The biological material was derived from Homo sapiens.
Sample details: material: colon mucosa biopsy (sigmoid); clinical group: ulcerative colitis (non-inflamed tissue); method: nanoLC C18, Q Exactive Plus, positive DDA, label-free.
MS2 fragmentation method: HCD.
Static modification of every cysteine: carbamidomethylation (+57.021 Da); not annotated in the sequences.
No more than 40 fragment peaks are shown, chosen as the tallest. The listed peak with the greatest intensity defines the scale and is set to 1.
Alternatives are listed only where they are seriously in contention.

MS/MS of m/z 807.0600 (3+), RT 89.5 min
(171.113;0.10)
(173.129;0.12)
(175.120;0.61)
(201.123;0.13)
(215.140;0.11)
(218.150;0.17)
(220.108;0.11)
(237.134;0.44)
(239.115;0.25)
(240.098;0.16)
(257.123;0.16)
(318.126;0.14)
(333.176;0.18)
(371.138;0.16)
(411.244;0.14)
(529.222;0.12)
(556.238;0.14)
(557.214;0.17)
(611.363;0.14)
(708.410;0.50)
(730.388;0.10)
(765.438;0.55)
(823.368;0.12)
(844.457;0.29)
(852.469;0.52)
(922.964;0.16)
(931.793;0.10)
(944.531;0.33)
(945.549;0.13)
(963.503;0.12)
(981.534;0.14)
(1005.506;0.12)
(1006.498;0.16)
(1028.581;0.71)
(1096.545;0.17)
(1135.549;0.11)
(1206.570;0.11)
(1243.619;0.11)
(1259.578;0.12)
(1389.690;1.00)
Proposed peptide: QQMWISKQEYDESGPSIVHR picked at isotope +1
Est. probability: 90%
Not ruled out: none
Modified residues: none
Elemental formula: C105H160N30O34S
Backbone bonds with an ion: 10 of 19
Observed mass: 2418.158 Da (M+1 peak)
Order not shown by the fragments: M3-W4, I5-E9, D11-E12, S16-I17, V18-H19
Fragment annotation: 173.13: internal-IS-CO, 175.12: y1, 201.12: internal-IS, 237.13: internal-VH, 239.12: b2-H2O, 240.10: b2-NH3, 257.12: b2, 318.13: internal-MW, 371.14: b3-NH3, 411.24: y3, 556.24: b4-H2O, 557.21: b4-NH3, 611.36: y5, 708.41: y6, 765.44: y7, 852.47: y8, 922.96: y16++, 963.50: y9-H2O, 1096.55: y10, 1259.58: y11